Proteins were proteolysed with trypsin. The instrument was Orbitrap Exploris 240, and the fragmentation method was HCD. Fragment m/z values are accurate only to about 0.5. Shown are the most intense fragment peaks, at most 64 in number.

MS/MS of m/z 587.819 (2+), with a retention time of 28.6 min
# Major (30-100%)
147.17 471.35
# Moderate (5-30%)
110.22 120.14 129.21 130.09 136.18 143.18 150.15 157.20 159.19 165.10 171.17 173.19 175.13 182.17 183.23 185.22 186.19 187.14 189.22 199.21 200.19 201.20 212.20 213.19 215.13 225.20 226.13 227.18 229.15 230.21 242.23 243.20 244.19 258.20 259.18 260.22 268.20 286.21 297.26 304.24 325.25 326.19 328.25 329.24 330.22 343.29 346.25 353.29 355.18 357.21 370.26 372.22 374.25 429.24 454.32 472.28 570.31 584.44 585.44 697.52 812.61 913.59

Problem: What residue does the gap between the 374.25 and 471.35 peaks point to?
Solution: Delta = 97.10; match: proline (P) (residue mass 97.05).

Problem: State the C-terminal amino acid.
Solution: Lysine, K.

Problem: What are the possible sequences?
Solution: {"SSSTDLLPNLK": "very strong, 99%"}

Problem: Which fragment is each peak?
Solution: 260.22: y2, 374.25: y3, 471.35: y4, 584.44: y5, 697.52: y6, 812.61: y7, 913.59: y8, 175.13: b2, 129.21: y1-H2O, 242.23: y2-H2O, 357.21: y3-NH3, 454.32: y4-NH3, 157.20: b2-H2O, 244.19: b3-H2O, 147.17: y1 or a2, 472.28: y4 M+1, 585.44: y5 M+1

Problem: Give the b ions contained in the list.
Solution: b2.

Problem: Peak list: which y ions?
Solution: y2, y3, y4, y5, y6, y7 and y8.